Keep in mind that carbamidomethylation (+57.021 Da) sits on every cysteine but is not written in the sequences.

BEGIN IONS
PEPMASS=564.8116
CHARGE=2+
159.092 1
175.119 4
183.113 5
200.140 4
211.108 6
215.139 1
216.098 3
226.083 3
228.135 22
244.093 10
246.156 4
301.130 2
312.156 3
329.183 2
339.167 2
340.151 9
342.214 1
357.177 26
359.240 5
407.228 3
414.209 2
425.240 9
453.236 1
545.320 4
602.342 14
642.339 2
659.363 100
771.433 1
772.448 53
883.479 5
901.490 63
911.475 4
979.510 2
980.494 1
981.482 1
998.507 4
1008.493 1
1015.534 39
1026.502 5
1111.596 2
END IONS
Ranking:
1. INELGGWLAR | 99%
Modifications: none
Theoretical neutral mass: 1127.6087 Da
Mass error: -0.1 ppm
Cleavages seen: 9 of 9
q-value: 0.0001
Protein match: ATP synthase subunit f, mitochondrial (LOC113492135, A0A7E5VAF1)
Taxon: Trichoplusia ni
Residues the ladder does not order: none
Annotation:
y6 659.363
y8 901.490
y7 772.448
y9 1015.534
b3 357.177
b2 228.135
y5 602.342
int NE 244.093
b3-NH3 340.151
b2-NH3 211.108
y3 359.240
y1 175.119
y4 545.320
y9-NH3 998.507
y2 246.156
a2 200.140
int NE-CO 216.098
int NE-H2O 226.083
a3 329.183
int GGW 301.130
b3-H2O 339.167
y6-NH3 642.339
y3-NH3 342.214
imm(W) 159.092
b4-NH3 453.236

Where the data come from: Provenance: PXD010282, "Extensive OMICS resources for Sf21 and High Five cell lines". The study's record names Spodoptera frugiperda and Trichoplusia ni. Sample details: strain: High Five; material: cells; extract: tryptic peptides, high pH reversed-phase prefractionated; method: MaxQuant Andromeda peak list, HCD FTMS. Enzyme: trypsin. Peaks come from MaxQuant's processed lists, in which most multiply charged fragments are given as 1+.